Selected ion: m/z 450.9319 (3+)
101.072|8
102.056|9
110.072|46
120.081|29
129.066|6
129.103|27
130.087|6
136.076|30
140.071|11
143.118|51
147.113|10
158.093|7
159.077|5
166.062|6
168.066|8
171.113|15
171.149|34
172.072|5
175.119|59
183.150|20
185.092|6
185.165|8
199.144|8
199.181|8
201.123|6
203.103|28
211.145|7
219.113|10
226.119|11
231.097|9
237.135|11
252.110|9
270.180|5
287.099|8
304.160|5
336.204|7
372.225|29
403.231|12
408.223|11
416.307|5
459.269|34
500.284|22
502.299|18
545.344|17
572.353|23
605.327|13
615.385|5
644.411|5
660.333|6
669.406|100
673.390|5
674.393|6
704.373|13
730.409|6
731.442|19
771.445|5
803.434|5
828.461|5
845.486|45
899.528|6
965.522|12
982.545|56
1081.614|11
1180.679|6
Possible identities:
  GLVVHNSVELKR, very high
Formula: C59H103N19O17; Calculated mass: 1349.7779 Da; Share of listed intensity explained: 36%; Bond coverage: 8 of 11; Source protein: Intraflagellar transport protein 140 (Tb10.61.2260, Q388F5); Residues: 829-840; Protein's organism: Trypanosoma brucei; Residues whose order the peaks leave open: G1-L2, E9-K11
Ion assignments: 102.06 is E immonium, 110.07 is H immonium, 143.12 is a2, 158.09 is y1-NH3, 171.11 is b2, 175.12 is y1, 270.18 is b3, 336.20 is int(VVH), 545.34 is y4, 644.41 is y5, 731.44 is y6, 828.46 is y7-NH3, 845.49 is y7, 965.52 is y8-NH3, 982.55 is y8, 1081.61 is y9, 1180.68 is y10

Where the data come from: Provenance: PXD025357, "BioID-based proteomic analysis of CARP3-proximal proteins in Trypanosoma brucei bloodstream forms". Taxon: Trypanosoma brucei. Sample details: material: cells; time: bloodstream form. Digestion was done with trypsin. What were the spectra measured on? Q Exactive. Where isotope peaks gave a fragment's charge, it was converted to its singly charged m/z.